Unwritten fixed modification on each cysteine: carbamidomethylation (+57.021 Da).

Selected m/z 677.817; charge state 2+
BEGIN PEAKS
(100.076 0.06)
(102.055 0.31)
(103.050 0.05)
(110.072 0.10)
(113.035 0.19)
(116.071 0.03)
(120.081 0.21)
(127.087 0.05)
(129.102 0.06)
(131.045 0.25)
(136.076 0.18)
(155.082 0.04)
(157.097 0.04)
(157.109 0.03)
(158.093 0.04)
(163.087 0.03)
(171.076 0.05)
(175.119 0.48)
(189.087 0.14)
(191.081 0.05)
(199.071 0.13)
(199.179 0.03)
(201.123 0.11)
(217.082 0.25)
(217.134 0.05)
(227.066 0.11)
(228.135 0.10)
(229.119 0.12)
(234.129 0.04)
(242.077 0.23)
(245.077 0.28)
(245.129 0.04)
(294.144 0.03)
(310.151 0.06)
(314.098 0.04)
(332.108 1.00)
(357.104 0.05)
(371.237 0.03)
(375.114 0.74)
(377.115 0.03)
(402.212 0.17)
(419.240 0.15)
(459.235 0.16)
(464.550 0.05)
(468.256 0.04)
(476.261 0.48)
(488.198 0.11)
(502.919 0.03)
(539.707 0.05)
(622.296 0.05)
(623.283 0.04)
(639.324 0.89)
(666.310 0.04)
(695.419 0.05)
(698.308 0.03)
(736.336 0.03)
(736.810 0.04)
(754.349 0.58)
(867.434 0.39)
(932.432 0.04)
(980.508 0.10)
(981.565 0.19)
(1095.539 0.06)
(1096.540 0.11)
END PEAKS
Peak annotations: 175.119 y1, 419.240 y3, 476.261 y4, 639.324 y5, 754.349 y6, 867.434 y7, 1095.539 y9, 131.045 b1, 375.114 b3, 488.198 b4, 157.109 y1-H2O, 158.093 y1-NH3, 402.212 y3-NH3, 459.235 y4-NH3, 622.296 y5-NH3, 736.336 y6-H2O, 242.077 b2-H2O, 357.104 b3-H2O, 103.050 a1, 127.087 internal-GP-CO, 155.082 internal-GP, 201.123 internal-DL-CO, 217.082 internal-ED-CO, 217.134 internal-PF-CO, 227.066 internal-ED-H2O, 229.119 internal-DL, 245.077 internal-ED, 245.129 internal-PF, 102.055 immonium E, 120.081 immonium F, 136.076 immonium Y
Suggested sequence: (+43.01)-SEDLLDYGPFR
Match confidence: very strong
Calculated monoisotopic mass: 1353.6201 Da
Intensity explained: 69%
Bond coverage: 9 of 10
From protein: Dolichyl-diphosphooligosaccharide--protein glycosyltransferase subunit 1 (RPN1, P04843)
Protein positions: 194-204
Protein's organism: Homo sapiens
Residues whose order the peaks leave open: P9-F10

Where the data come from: The sample derives from Homo sapiens. Experimental condition: material: lung tissue; clinical group: lung squamous cell carcinoma tumor; method: label-free LC-MS/MS, Q Exactive, basic reversed-phase fractionation; fraction: bRPLC fraction 02. Proteins were digested with trypsin. Frag. method: HCD.